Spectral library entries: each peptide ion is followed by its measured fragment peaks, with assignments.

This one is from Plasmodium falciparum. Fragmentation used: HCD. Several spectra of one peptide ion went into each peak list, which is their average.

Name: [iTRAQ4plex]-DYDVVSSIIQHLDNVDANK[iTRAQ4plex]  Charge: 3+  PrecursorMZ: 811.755
110.071 45 Imm-H
127.086 13
129.101 9
130.065 6
136.075 27 Imm-Y
145.108 21 cleaved tag
159.091 7
175.118 8
183.148 6
188.150 9
198.087 5
201.122 7 internal SI
212.103 5
221.102 8
223.154 8 internal HL-CO
228.181 12
249.097 10
251.102 4 internal YD-CO
251.149 10 internal HL
260.135 19 b1
270.143 5
279.096 5 internal YD
291.214 75 y1
348.166 5
368.683 6
379.207 5 internal IQH
388.230 7 y2-NH3
388.267 12
390.284 5
402.246 6
404.298 15
405.257 23 y2
423.198 6 b2
428.273 5
459.267 5 y3-NH3
476.294 50 y3
499.314 5
536.223 5
538.225 100 b3
574.334 9
585.305 18 y9(2+)
591.320 29 y4
609.298 6 a4
637.294 61 b4
640.331 6 y10-H2O(2+)
640.828 7 y10-H2O(2+) isotope
659.347 8
662.326 5
690.389 9 y5
701.363 6 b11(2+)
736.362 27 b5
804.433 17 y6
805.370 10
806.421 10
815.416 4 b13(2+)
823.394 10 b6
874.405 17
892.415 22 b7-H2O
902.435 5 y7-NH3
910.426 8 b7
919.459 26 y7
1005.500 15 b8-H2O
1032.543 14 y8
1169.603 6 y9
Est. probability: 0.99

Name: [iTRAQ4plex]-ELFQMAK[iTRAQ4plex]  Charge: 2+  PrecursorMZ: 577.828
127.087 3
129.102 4
143.103 2
145.109 73 cleaved tag
163.119 3
167.081 1
175.119 8
178.134 1
228.182 8
230.198 3
246.157 40 a1
246.192 4
249.098 3
251.150 4
274.152 75 b1
276.134 14 internal FQ
291.215 100 y1
329.231 2
359.241 7 a2
361.252 2
362.252 63 y2
378.247 8
387.236 37 b2
404.299 9
491.289 1
491.331 5
493.293 48 y3
506.310 14 a3
534.305 22 b3
545.320 2
551.332 6
568.823 4 parent-H2O(2+)
569.319 6 parent-NH3(2+)
603.341 8 y4-H2O
604.324 28 y4-NH3
621.352 17 y4
634.369 5 a4
660.358 2
662.364 23 b4
733.383 3
768.420 23 y5
793.403 4 b5
864.448 2 b6
881.504 15 y6
992.535 3
1010.545 17
Est. probability: 0.99